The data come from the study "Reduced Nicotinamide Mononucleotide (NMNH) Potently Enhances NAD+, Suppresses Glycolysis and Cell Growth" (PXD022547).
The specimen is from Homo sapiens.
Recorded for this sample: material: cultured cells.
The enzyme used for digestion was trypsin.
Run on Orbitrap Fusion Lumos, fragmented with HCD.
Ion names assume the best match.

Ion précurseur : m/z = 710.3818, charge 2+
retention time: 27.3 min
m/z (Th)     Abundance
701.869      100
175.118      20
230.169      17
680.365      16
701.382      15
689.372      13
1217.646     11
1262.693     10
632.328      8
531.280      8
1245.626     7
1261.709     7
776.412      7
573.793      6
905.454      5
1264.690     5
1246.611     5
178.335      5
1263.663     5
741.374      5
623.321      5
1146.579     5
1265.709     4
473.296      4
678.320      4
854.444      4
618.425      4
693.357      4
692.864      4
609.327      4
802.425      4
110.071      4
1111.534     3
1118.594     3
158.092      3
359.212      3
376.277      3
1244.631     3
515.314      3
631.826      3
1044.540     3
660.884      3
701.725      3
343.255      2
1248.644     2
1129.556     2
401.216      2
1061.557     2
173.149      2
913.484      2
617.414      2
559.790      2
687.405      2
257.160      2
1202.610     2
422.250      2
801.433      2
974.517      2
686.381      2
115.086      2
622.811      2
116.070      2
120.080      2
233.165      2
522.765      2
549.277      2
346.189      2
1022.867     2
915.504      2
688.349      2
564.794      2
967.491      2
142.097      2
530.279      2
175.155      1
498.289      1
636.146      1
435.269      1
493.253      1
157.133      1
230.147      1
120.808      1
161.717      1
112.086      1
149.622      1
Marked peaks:
* 701.87 = prec-NH3²⁺
* 175.12 = y1
* 230.17 = intact tag
* 701.38 = prec-H2O²⁺
* 1217.65 = a9
* 531.28 = y9²⁺
* 1245.63 = b9
* 776.41 = y7
* 573.79 = b8²⁺
* 905.45 = y8
* 741.37 = b4-NH3
* 623.32 = b9²⁺
* 1146.58 = b8
* 854.44 = b5-NH3
* 158.09 = y1-NH3
* 359.21 = b1
* 515.31 = b2
* 1044.54 = y9-NH3
* 1129.56 = b8-NH3
* 401.22 = y4-NH3
* 1061.56 = y9
* 257.16 = y2-NH3
* 522.77 = y9-NH3²⁺
* 549.28 = y5
* 564.79 = b8-H2O²⁺
* 530.28 = b7²⁺
* 498.29 = b2-NH3
* 493.25 = b6-NH3²⁺
* 112.09 = imm R-NH3
Candidate peptides:
1. [+229.1629]-ERENLMGSVR, 99%
Modified residues: a TMT 6/10/11-plex tag on the N-terminus
Share of listed intensity explained: 57%
Backbone bonds with an ion: 7 of 9
Taxon: Homo sapiens
Observed mass: 1418.749 Da
Order not shown by the fragments: N4-L5, M6-G7